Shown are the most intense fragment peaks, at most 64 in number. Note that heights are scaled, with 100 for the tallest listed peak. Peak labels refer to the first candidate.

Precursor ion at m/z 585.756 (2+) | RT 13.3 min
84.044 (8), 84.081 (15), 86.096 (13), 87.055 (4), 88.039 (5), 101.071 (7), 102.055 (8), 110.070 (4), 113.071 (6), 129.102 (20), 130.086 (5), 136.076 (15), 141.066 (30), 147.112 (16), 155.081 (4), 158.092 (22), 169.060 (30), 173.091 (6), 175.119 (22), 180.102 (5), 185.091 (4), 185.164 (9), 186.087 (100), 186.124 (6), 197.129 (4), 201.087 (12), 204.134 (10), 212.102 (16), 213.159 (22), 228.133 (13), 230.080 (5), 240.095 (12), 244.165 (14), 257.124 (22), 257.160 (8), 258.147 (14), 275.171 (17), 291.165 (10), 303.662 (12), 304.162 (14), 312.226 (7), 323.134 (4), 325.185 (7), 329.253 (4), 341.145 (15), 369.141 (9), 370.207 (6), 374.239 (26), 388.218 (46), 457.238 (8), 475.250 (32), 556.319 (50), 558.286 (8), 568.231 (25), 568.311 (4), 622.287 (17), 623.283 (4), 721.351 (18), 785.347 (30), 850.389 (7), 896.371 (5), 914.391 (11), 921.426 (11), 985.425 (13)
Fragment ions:
ion	m/z
y1 +K	147.112
y2 +G	204.134
y3 +S	291.165
y4 +P	388.218
y5 +S	475.250
y6 +M(ox)	622.287
y7 +Y	785.347
y8 +E	914.391
y9 +A	985.425
b2 +AN	186.087
b3 +A	257.124
y1-H2O	129.102
y1-NH3	130.086
y2-H2O	186.124
y4-H2O	370.207
y5-H2O	457.238
y6-CH4SO	558.286
y7-CH4SO	721.351
y8-CH4SO	850.389
y8-H2O	896.371
y9-CH4SO	921.426
b2-NH3	169.060
b3-NH3	240.095
b4-NH3	369.141
a2	158.092
AE-CO internal	173.091
SP internal	185.091
AE internal	201.087
imm E-H2O	84.044
imm K-NH3	84.081
imm N	87.055
imm E	102.055
imm Y	136.076
Likeliest peptide: ANAEYM(ox)SPSGK (prob. 0.99)
Mods: oxidation on M6 | Calculated mass: 1169.5023 Da | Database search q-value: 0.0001 | From protein: Metaxin-2 (MTX2, O75431) | Neutral mass: 1169.497 Da | Residues the ladder does not order: A1-N2

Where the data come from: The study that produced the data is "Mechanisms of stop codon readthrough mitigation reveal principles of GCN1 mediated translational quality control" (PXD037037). Species in the dataset: Caenorhabditis elegans and Homo sapiens. Proteolytic enzyme: trypsin. Peptides were fragmented with HCD and the spectra were recorded on Q Exactive HF.